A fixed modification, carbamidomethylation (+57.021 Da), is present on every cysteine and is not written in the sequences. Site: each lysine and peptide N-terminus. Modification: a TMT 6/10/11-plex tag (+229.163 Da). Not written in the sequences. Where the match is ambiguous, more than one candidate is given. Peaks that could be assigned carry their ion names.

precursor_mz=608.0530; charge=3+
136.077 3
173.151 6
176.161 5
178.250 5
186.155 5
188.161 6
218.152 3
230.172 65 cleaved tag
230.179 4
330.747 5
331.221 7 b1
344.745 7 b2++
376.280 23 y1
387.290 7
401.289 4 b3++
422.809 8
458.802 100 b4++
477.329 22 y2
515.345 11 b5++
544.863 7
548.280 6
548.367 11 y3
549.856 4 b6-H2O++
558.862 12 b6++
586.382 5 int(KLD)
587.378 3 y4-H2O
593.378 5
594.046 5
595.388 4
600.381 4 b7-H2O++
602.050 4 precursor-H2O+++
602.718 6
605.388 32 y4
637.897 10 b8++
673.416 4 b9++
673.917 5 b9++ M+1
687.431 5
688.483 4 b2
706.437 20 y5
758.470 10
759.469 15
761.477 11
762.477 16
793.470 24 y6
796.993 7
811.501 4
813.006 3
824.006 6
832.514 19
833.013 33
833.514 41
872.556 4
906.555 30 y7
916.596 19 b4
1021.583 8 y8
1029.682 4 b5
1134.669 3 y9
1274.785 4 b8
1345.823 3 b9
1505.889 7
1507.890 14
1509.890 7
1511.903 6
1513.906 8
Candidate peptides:
1. TKLDLSTGATK (confidence 99%)
PTMs: only the fixed ones
Chemical formula: C72[13C]12H147N16[15N]3O24
Calculated monoisotopic mass: 1821.1180 Da
Precursor mass error: +10.5 ppm
Intensity explained: 60%
Bonds covered: 10 of 10
From protein: LiaI-LiaF-like transmembrane region domain-containing protein (Dhaf_1234, B8G176)

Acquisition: The sample analysed here came from Desulfitobacterium hafniense DCB-2. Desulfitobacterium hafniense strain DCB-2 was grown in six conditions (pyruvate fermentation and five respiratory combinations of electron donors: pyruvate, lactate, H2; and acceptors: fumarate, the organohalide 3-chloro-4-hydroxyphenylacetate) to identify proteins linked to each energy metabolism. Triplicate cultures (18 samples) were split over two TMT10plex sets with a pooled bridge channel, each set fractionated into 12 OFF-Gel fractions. Experimental condition: strain: DCB-2; material: cells; extract: OFF-Gel peptide fraction; fraction: 11. Proteins were subjected to digestion with trypsin. Which instrument and fragmentation? Orbitrap Fusion Lumos and HCD.